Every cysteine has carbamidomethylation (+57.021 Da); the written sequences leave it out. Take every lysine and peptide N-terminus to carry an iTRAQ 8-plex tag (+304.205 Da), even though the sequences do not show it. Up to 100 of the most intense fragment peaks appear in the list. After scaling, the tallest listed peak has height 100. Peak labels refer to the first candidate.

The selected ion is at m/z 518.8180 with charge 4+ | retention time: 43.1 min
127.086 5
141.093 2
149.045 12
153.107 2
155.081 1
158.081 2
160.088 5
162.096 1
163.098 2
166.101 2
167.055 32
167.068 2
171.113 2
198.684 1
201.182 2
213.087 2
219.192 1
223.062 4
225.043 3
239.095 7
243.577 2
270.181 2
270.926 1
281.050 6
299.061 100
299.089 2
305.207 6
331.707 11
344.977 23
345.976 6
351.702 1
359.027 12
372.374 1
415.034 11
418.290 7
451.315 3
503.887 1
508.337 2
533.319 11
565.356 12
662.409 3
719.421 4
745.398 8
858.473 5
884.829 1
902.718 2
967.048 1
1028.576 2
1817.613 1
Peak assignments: cleaved tag = 305.207, y4(2+) = 331.707, y5-NH3(2+) = 351.702, b1 = 418.290, y1 = 451.315, y2 = 508.337, b2 = 533.319, y3 = 565.356, y4 = 662.409, y5 = 719.421, b4 = 745.398, b5 = 858.473, b7 = 1028.576
Sequences that fit: {"IDPDLIGLVIGPGGK": "secure, 99%"}
Mods: only the fixed ones; Chemical formula: C81[13C]14H162N22[15N]2O26; Error: -3.5 ppm; Explained intensity: 22%; Bonds covered: 10 of 14; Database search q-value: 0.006; Taxon: Microcystis aeruginosa

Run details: This one is from Microcystis aeruginosa. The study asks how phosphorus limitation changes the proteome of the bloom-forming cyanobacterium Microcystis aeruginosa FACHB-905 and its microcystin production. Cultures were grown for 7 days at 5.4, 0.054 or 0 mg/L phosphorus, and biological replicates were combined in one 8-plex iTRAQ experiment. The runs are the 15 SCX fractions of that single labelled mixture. The digestion used trypsin. Spectra were recorded on Q Exactive HF using HCD fragmentation.